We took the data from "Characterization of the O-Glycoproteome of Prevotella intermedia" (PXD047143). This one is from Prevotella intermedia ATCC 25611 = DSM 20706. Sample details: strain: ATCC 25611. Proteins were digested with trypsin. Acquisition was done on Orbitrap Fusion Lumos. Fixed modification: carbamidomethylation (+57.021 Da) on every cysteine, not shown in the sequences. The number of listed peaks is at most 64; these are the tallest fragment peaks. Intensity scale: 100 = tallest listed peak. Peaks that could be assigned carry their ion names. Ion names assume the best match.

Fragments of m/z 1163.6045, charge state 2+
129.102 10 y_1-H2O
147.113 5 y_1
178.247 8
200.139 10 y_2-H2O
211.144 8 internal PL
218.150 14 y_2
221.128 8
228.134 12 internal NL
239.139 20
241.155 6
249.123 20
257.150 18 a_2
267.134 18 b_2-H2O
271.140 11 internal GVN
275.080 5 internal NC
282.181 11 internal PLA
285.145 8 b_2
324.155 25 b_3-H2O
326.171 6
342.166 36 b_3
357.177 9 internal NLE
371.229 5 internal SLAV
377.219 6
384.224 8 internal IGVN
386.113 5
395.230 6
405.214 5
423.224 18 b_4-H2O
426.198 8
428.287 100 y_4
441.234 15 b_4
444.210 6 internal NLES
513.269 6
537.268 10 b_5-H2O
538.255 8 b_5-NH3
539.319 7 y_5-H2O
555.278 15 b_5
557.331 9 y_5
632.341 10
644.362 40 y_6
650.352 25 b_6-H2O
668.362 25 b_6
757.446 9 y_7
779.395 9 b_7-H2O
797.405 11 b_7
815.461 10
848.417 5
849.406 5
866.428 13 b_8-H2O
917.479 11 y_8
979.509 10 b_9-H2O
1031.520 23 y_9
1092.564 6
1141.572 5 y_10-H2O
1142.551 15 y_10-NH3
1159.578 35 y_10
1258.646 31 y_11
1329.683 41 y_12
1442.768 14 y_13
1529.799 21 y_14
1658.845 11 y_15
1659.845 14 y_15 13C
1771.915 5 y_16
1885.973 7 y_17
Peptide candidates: {"[Acetyl]-EIGVNLESLAVQNCISEPLAK": 0.35, "something unlisted": 0.65}
Neutral mass: 2325.194 Da